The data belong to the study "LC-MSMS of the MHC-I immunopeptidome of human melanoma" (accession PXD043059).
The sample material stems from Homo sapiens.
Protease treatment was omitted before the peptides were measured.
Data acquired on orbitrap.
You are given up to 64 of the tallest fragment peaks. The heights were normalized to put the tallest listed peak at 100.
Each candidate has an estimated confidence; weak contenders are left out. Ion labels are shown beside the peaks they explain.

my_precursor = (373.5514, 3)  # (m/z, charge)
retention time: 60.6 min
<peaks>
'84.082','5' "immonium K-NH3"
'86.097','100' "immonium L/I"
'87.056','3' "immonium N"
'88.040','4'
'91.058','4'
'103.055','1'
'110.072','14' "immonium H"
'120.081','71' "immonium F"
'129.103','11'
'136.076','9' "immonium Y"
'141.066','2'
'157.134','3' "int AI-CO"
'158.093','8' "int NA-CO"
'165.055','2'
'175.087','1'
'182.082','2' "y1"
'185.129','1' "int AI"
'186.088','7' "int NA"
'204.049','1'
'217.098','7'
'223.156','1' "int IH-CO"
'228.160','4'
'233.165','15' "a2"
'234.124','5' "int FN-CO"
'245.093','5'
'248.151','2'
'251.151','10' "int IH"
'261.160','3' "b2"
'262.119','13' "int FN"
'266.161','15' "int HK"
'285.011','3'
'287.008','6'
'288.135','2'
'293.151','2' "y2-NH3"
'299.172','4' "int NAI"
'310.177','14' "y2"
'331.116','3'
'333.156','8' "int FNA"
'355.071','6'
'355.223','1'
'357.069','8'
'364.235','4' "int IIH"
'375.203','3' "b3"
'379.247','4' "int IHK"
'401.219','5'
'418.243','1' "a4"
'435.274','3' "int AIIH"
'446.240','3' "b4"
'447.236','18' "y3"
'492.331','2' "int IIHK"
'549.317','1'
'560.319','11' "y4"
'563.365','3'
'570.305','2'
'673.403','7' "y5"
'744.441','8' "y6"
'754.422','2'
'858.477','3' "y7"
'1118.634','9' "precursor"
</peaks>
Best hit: LFNAIIHKY (0.99)
PTMs: none | Share of listed intensity explained: 82% | Bonds covered: 7 of 8 | Protein's organism: Homo sapiens | Measured neutral mass: 1117.632 Da | Residues whose order the peaks leave open: L1-F2